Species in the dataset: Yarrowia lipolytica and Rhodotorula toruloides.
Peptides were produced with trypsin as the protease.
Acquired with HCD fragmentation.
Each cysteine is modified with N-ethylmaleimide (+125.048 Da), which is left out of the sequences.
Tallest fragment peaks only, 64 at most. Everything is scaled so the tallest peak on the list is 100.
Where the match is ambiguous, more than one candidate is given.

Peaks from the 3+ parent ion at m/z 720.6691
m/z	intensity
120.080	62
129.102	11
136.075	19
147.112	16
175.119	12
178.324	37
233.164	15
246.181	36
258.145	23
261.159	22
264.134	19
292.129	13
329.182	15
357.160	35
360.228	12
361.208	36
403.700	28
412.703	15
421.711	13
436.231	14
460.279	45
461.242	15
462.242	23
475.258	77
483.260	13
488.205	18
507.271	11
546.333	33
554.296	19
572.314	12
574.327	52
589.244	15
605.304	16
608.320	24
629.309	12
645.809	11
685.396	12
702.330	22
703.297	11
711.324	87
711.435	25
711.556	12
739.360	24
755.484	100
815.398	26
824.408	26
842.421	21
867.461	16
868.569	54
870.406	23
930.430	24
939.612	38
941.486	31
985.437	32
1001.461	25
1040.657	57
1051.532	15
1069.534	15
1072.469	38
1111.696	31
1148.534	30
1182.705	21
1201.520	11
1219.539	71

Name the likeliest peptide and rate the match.
* GRASPAGGSTVFSDMMTAFNR	0.99

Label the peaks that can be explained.
175.119 -> y1 | 436.231 -> y3 | 507.271 -> y4 | 608.320 -> y5 | 739.360 -> y6 | 870.406 -> y7 | 985.437 -> y8 | 1072.469 -> y9 | 1219.539 -> y10 | 842.421 -> b10 | 421.711 -> b10++ | 941.486 -> b11 | 645.809 -> b14++ | 711.324 -> b15++ | 1201.520 -> y10-H2O | 824.408 -> b10-H2O | 412.703 -> b10-H2O++ | 462.242 -> b11-H2O++ | 702.330 -> b15-H2O++ | 120.080 -> Imm-F

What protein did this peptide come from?
Mon2 C-terminal domain-containing protein (FGENESH: predicted gene_15.88, A0A0K3CUK1, Rhodotorula toruloides), residues 45 to 65.

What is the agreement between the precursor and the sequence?
Error in ppm: -1.5 (calculated m/z 720.6702).

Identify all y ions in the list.
y1, y3, y4, y5, y6, y7, y8, y9 and y10.

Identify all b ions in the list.
b10, b11, b14 and b15.